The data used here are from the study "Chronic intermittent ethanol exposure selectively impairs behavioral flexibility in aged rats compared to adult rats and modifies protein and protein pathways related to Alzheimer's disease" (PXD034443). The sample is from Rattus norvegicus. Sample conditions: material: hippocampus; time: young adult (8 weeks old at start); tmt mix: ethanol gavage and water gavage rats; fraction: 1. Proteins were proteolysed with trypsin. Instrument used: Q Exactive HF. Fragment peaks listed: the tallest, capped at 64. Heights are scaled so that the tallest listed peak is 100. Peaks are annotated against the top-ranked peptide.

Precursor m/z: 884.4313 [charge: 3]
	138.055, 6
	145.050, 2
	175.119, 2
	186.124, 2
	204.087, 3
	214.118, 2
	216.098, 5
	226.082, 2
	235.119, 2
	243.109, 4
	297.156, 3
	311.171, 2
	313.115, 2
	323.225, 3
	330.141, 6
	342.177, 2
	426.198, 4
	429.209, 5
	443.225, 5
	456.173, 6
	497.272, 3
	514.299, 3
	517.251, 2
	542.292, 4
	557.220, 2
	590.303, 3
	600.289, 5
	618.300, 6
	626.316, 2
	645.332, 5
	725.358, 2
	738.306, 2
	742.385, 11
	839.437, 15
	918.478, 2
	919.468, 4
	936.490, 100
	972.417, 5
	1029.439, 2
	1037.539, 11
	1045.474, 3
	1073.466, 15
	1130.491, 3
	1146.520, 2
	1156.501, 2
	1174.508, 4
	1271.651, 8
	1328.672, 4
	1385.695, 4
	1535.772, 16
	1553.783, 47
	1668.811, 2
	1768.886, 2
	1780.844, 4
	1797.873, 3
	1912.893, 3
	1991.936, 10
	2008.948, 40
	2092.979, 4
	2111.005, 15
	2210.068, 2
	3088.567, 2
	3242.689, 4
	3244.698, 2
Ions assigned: y1 +R at 175.119 | y7 at 645.332 | y8 +P at 742.385 | y9 +P at 839.437 | y10 +P at 936.490 | y11 +T at 1037.539 | y13 +PH at 1271.651 | y14 +G at 1328.672 | y15 +G at 1385.695 | y17 +PA at 1553.783 | y18 +D at 1668.811 | y21 +PDQ at 2008.948 | b4 at 443.225 | b5 +V at 542.292 | y8-NH3 at 725.358 | y10-H2O at 918.478 | y10-NH3 at 919.468 | y17-H2O at 1535.772 | y21-NH3 at 1991.936 | y22-NH3 at 2092.979 | b3-H2O at 311.171 | b4-NH3 at 426.198 | b6-NH3 at 626.316 | a5 at 514.299 | int(NV-CO) at 186.124 | int(NV) at 214.118 | int(SQ) at 216.098 | int(PH) at 235.119 | int(QN) at 243.109 | int(SQN) at 330.141 | int(QNV) at 342.177 | int(SQNV) at 429.209 | int(PDQD) at 456.173 | int(PAGGPH) at 517.251
Shortlist:
1) ISQNVTPDQDPAGGPHTPPPPGTAGSR (secure, 99%)
Modifications: none | Error: -0.6 ppm | Backbone bonds with an ion: 14 of 26 | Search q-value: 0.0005 | Order not fixed by the main ion series: I1-N4, P7-Q9, P11-A12, P15-H16, P21-S26